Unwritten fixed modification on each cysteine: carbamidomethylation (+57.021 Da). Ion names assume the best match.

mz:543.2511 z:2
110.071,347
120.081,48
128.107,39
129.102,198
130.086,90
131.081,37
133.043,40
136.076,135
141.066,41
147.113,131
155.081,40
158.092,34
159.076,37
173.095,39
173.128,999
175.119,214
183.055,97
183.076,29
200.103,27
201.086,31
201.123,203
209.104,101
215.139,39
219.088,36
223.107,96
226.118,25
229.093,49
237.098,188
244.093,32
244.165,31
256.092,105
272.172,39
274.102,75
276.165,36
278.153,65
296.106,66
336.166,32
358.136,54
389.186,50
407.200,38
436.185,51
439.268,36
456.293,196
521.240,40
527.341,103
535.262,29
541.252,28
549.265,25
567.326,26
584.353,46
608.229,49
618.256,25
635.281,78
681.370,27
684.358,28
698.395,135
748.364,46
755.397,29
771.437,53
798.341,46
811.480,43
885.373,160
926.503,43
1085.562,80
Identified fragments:
mz,ion
173.13,a(2)
201.12,b(2)
129.10,y(1)-H2O
885.37,y(7)
136.08,Imm-Y
147.11,y(1)
130.09,y(1)-NH3
635.28,y(5)
278.15,y(2)
358.14,internal NNE
389.19,y(3)-H2O
798.34,y(6)
521.24,y(4)
407.20,y(3)
618.26,y(5)-NH3
ID: SLSYNNEMK
Chance of being right: 99%
Alternatives: none found
Formula: C45H72N12O17S
Calculated mass: 1084.4859 Da
Matched intensity: 43%
Cleavages seen: 7 of 8
From protein: Casein kinase II subunit beta (LOC118263120, A0A9R0EG49)
Position in protein: 213-221
Observed mass: 1084.488 Da

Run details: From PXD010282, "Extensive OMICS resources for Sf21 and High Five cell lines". Organisms in this study: Spodoptera frugiperda and Trichoplusia ni. Sample conditions: strain: Sf21; material: cells; extract: tryptic peptides, high pH reversed-phase prefractionated; method: MaxQuant Andromeda peak list, HCD FTMS. Proteolysis: trypsin. Fragments with a clear isotope pattern were recalculated as singly charged ions.